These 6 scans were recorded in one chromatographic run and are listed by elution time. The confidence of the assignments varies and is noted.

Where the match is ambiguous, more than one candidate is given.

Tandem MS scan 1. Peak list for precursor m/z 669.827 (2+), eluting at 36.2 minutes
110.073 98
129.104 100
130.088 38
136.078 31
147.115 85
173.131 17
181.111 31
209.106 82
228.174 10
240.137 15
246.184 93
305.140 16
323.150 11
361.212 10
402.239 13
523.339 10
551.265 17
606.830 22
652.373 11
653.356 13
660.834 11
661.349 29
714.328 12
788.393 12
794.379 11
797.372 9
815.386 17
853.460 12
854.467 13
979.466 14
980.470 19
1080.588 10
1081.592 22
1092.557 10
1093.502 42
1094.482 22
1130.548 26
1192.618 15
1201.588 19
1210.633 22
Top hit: HANLDYTYDVK
P(correct): 99%
Other candidates: none close
Modifications: none; Protein: Lysin (C122C_1917, A0ABM9UYV9); Protein's organism: Leuconostoc gasicomitatum; Precursor neutral mass: 1337.639 Da
Peaks accounted for: 129.104 y1-H2O | 110.073 Imm-H | 246.184 y2 | 147.115 y1 | 209.106 b2 | 130.088 y1-NH3 | 136.078 Imm-Y | 181.111 a2 | 1130.548 y9 | 1201.588 y10 | 551.265 b5 | 305.140 b3-H2O | 714.328 b6 | 788.393 y6 | 323.150 b3 | 361.212 y3 | 228.174 y2-H2O | 797.372 b7-H2O

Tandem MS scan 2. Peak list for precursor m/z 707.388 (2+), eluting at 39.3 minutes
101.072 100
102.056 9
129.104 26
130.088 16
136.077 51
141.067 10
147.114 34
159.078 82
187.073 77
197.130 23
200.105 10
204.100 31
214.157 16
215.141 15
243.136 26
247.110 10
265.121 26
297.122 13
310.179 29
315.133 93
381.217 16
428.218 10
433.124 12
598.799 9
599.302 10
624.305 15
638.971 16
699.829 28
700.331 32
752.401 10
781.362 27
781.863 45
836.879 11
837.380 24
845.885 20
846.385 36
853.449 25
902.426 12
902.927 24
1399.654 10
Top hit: VVNPATGAIMQQGK
P(correct): 60%
Other candidates: something unlisted [40%]
Precursor neutral mass: 1412.761 Da
Peaks accounted for: 101.072 Imm-Q | 147.114 y1 | 129.104 y1-H2O | 130.088 y1-NH3 | 599.302 y12-H2O++

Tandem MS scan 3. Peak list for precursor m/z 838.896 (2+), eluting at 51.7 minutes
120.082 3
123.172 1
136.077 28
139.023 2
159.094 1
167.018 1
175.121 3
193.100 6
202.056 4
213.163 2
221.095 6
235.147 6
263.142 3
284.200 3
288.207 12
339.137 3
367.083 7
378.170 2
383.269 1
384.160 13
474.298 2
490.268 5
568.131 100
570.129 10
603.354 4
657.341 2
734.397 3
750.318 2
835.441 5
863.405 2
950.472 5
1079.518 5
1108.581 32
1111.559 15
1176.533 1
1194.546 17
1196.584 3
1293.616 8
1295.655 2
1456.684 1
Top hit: GYYVDEDTMISDIR
P(correct): 90%
Other candidates: none close
Modifications: none; Precursor neutral mass: 1675.777 Da
Peaks accounted for: 136.077 Imm-Y | 1194.546 y10 | 384.160 b3 | 288.207 y2 | 1293.616 y11 | 221.095 b2 | 193.100 a2 | 950.472 y8 | 1079.518 y9 | 835.441 y7 | 490.268 y4 | 603.354 y5 | 734.397 y6 | 175.121 y1 | 378.170 internal YVD | 1456.684 y12 | 1176.533 y10-H2O

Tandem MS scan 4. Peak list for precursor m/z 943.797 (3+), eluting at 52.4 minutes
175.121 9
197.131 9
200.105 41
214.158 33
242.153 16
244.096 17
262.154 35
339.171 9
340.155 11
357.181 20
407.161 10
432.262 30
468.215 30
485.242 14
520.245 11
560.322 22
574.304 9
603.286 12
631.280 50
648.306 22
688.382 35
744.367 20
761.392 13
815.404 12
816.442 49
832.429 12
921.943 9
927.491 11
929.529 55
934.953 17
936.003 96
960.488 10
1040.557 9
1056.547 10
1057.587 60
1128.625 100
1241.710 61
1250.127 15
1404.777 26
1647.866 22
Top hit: AQMPFGSIESPADDKTFVVDEDRFK
P(correct): 60%
Other candidates: something unlisted [40%]
Precursor neutral mass: 2828.369 Da
Peaks accounted for: 200.105 b2 | 934.953 y16++ | 1250.127 y22++ | 339.171 y5-NH3++

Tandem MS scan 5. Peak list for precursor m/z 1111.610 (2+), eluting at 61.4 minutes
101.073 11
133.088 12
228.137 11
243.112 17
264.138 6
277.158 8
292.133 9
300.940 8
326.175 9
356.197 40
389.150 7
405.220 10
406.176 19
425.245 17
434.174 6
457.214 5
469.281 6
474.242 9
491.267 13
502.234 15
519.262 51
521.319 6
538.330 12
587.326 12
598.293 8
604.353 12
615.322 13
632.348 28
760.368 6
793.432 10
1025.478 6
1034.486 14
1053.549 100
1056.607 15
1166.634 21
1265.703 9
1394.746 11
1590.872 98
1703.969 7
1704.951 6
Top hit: LNQYLPVEVIPYGSNQLFK
P(correct): 98%
Other candidates: none close
Modifications: none; Precursor neutral mass: 2221.205 Da
Peaks accounted for: 1053.549 y9 | 1590.872 y14 | 519.262 b4 | 356.197 b3 | 632.348 b5 | 1166.634 y10 | 406.176 internal NQY | 243.112 internal NQ | 425.245 internal PVEV | 502.234 b4-NH3 | 615.322 b5-NH3 | 491.267 a4 | 538.330 internal PVEVI | 604.353 a5 | 1394.746 y12 | 228.137 b2 | 101.073 Imm-Q | 793.432 y7 | 405.220 internal QYL | 1265.703 y11 | 292.133 internal QY | 326.175 internal PVE | 277.158 y2-NH3 | 1703.969 y15 | 264.138 internal QY-CO

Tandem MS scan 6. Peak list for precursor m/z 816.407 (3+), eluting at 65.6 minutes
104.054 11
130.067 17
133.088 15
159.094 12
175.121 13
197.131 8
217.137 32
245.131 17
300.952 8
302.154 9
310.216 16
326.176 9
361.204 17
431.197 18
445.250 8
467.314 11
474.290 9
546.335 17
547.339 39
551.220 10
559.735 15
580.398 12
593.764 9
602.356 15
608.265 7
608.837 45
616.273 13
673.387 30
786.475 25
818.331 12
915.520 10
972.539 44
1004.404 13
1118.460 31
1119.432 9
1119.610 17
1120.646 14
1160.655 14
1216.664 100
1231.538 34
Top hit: MASNHYNWNLPFGELAQLWR
P(correct): 99%
Other candidates: none close
Modifications: none; Protein: 6-phosphogluconate dehydrogenase, decarboxylating (gndA, A0AB35FZZ9); Protein's organism: Leuconostoc gelidum; Precursor neutral mass: 2446.199 Da
Peaks accounted for: 1216.664 y10 | 608.837 y10++ | 972.539 y8 | 1231.538 b10 | 217.137 internal PF-CO | 1118.460 b9 | 673.387 y5 | 786.475 y6 | 431.197 internal PFGE | 1119.610 y9 | 245.131 internal PF | 361.204 y2 | 602.356 y4 | 559.735 b9++ | 616.273 b10++ | 1004.404 b8 | 175.121 y1 | 818.331 b7 | 159.094 Imm-W | 104.054 Imm-M | 551.220 b9-NH3++ | 915.520 y7 | 474.290 y3 | 302.154 internal PFG

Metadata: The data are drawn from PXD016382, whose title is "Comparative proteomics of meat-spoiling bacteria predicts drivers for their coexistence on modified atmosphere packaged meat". The sample: material: bacterial cells; medium: meat simulation medium; time: exponential growth phase. Cleavage enzyme: trypsin. The fragmentation method was HCD, and the measurements were made on Q Exactive HF-X.